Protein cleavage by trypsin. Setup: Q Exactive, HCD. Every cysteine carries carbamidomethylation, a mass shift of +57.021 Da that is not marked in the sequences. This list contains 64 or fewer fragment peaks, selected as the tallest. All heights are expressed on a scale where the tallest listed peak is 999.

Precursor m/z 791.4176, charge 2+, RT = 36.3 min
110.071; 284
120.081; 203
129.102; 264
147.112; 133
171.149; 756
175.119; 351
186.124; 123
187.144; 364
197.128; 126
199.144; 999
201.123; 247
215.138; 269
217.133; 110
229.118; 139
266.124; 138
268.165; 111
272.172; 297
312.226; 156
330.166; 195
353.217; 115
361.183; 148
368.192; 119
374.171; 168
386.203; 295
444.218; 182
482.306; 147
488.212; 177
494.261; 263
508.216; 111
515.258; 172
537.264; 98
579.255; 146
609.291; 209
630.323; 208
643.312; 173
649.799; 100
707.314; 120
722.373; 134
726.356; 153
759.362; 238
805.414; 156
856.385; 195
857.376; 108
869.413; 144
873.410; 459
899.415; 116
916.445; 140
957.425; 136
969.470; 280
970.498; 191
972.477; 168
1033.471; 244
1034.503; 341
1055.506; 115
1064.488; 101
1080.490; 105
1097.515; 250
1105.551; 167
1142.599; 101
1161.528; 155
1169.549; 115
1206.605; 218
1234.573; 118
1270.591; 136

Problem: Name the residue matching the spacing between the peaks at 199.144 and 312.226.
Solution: Measured gap 113.082 versus residue mass 113.084: a match to leucine or isoleucine (L/I).

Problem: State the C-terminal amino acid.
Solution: K = lysine.

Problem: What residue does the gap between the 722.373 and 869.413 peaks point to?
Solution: The residue matching the gap of 147.040 is methionine (M) with oxidation, residue mass 147.035.

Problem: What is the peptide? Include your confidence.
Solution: VVITATQM(+15.99)LDSM(+15.99)IK (0.99)

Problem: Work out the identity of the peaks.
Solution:
129.102: y1-H2O
147.112: y1
171.149: a2
199.144: b2
312.226: b3
494.261: y4
609.291: y5
722.373: y6
805.414: y7-CH4SO
869.413: y7
1080.490: y9-H2O
1105.551: y10-CH4SO
1169.549: y10
1206.605: y11-CH4SO
1270.591: y11

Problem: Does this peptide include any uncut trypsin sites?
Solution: No missed sites.

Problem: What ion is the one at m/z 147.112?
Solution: The ion at m/z 147.112 is y1, corresponding to the last residue (K), charge 1+.

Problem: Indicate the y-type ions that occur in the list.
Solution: y1, y4, y5, y6, y7, y10 and y11.